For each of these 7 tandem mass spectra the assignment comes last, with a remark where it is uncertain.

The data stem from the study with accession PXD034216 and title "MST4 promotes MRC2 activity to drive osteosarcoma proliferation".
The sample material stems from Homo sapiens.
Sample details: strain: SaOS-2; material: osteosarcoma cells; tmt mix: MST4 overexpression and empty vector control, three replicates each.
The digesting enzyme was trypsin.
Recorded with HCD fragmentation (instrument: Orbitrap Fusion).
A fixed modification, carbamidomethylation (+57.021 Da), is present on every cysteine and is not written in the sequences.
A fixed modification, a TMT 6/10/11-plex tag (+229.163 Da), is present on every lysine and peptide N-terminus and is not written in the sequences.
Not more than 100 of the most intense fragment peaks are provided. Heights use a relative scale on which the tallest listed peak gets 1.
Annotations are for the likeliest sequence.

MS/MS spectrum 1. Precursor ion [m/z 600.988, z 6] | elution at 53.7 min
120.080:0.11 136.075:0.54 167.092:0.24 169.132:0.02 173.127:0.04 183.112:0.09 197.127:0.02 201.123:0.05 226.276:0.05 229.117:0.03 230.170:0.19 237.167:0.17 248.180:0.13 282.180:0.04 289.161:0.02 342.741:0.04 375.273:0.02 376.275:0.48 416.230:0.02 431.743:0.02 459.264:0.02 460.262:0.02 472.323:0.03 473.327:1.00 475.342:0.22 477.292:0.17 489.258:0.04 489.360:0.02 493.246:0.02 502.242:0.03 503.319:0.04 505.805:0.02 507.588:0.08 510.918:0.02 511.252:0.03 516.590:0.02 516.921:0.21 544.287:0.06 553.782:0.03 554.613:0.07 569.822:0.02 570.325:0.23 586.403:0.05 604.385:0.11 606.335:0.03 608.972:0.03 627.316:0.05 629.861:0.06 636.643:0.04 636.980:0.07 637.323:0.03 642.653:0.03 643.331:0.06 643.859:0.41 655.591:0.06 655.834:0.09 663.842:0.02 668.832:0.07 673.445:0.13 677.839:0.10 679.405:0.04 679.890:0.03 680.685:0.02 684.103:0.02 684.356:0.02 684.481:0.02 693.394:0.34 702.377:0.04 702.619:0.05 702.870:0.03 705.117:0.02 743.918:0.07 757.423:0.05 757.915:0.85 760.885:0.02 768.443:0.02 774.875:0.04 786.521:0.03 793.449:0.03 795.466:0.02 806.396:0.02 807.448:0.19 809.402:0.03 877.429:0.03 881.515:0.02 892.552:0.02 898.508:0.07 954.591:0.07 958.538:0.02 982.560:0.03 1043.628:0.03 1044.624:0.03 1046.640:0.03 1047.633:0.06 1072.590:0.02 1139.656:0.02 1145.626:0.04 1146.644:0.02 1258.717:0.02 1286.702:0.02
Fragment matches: none made
Proposed peptide: unknown

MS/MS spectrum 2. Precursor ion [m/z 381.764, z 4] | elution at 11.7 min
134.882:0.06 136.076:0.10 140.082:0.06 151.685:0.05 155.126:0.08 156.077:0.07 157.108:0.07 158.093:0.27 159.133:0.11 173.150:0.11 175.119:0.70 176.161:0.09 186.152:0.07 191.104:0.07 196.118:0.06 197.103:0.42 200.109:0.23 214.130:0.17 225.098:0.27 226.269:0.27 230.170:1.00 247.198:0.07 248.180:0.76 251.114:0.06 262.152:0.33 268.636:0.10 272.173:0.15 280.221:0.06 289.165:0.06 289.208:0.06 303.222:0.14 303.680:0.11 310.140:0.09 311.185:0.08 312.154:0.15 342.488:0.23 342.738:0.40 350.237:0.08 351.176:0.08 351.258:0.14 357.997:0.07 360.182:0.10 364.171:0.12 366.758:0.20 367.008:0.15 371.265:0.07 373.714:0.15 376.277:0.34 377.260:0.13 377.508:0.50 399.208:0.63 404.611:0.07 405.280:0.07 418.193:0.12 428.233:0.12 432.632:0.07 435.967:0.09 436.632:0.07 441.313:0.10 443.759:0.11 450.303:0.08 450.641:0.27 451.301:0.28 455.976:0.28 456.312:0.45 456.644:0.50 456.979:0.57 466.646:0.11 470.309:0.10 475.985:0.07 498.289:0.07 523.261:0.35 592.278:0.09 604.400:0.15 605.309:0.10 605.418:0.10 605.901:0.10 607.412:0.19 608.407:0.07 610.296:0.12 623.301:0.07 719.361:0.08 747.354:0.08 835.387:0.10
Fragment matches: none made
Proposed peptide: unidentified

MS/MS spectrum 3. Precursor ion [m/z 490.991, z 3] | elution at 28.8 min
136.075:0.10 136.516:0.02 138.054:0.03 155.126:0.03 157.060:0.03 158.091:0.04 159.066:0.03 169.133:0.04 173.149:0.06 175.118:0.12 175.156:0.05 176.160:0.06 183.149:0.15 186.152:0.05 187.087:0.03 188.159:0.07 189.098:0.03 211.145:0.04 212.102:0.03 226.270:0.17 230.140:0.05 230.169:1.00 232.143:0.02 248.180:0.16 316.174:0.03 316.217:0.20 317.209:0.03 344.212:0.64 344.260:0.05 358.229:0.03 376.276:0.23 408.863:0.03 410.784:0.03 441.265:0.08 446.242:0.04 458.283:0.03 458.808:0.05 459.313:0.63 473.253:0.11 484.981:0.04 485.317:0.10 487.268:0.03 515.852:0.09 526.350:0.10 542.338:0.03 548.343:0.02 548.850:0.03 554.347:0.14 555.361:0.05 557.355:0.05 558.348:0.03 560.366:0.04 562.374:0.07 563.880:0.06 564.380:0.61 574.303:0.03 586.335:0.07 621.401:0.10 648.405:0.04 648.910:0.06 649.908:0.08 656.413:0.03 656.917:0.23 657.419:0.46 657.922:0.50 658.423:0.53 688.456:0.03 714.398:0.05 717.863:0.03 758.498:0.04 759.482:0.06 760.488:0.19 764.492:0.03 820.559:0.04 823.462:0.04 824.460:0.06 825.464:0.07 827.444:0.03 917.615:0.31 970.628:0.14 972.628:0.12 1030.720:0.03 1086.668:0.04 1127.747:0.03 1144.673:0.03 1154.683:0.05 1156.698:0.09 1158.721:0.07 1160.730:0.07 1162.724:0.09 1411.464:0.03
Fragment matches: none made
Proposed peptide: not identified

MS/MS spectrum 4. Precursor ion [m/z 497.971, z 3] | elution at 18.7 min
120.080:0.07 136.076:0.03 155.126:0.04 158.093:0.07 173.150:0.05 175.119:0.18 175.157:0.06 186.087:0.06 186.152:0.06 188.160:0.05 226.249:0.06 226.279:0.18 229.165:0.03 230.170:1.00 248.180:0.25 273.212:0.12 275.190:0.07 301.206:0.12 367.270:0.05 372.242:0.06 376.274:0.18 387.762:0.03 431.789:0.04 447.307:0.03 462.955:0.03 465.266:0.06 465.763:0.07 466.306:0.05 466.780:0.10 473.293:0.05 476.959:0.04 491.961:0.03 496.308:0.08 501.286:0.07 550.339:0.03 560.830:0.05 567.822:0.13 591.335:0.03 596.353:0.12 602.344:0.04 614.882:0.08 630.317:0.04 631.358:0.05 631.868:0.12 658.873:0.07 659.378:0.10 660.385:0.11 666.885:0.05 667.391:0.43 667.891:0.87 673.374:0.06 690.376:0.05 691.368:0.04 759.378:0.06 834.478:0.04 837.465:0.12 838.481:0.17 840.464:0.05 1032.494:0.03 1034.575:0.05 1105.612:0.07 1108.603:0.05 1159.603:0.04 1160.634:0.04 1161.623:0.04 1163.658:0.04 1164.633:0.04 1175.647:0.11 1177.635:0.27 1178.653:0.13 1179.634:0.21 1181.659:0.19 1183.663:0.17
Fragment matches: 376.274 -> y1, 367.270 -> y2²⁺, 431.789 -> y3²⁺, 496.308 -> y4²⁺, 560.830 -> y5²⁺, 596.353 -> y6²⁺, 301.206 -> b1, 372.242 -> b2, 501.286 -> b3, 630.317 -> b4, 759.378 -> b5, 273.212 -> a1, 473.293 -> a3, 491.961 -> parent-H2O³⁺, 230.170 -> cleaved tag
Proposed peptide: AAEEEKK (prob. 90%)
Formula: C57[13C]12H117N12[15N]3O20 | Explained intensity: 26% | From protein: Switch-associated protein 70 (SWAP70, Q9UH65)

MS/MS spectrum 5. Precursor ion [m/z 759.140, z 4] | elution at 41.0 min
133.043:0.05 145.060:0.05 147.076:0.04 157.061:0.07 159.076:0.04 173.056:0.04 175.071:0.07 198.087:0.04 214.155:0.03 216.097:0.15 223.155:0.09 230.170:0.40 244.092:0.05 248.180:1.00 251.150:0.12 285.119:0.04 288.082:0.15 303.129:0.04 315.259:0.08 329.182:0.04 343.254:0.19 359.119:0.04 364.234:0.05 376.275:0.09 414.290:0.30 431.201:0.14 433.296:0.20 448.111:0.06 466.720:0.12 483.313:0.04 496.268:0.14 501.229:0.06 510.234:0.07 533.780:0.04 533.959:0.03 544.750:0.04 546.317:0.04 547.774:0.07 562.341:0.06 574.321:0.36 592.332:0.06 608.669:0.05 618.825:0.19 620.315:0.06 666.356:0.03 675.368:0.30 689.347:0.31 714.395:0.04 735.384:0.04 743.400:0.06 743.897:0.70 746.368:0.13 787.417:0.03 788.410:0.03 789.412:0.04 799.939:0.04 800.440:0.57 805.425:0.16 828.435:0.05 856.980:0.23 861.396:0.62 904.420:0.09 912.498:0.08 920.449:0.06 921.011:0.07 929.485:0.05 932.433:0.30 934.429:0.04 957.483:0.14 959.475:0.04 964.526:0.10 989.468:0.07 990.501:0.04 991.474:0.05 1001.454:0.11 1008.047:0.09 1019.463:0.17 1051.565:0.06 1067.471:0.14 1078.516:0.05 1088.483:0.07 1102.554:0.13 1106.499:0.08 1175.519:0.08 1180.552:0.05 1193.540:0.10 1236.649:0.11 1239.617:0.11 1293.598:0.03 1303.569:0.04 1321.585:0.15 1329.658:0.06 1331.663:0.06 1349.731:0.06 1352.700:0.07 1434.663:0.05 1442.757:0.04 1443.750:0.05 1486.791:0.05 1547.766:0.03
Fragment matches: none made
Proposed peptide: unidentified

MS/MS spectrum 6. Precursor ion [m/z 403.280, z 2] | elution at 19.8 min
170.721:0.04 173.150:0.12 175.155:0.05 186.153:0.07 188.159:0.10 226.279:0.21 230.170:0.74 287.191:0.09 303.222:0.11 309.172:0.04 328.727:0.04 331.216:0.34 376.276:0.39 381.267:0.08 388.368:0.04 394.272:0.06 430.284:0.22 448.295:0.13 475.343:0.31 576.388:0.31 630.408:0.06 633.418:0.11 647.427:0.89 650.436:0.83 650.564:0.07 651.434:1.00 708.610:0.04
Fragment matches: none made
Proposed peptide: no confident match

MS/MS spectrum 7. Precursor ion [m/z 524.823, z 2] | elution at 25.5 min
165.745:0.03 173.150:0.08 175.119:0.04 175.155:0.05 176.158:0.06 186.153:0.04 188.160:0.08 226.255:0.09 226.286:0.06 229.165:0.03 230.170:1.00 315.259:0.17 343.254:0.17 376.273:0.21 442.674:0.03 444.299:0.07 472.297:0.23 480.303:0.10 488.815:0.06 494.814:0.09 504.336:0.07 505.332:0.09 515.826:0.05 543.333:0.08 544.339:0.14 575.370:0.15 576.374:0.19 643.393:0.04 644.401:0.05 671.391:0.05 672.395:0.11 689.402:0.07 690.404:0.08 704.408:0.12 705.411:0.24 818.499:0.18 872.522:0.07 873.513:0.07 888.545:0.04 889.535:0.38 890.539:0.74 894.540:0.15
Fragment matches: none made
Proposed peptide: no confident match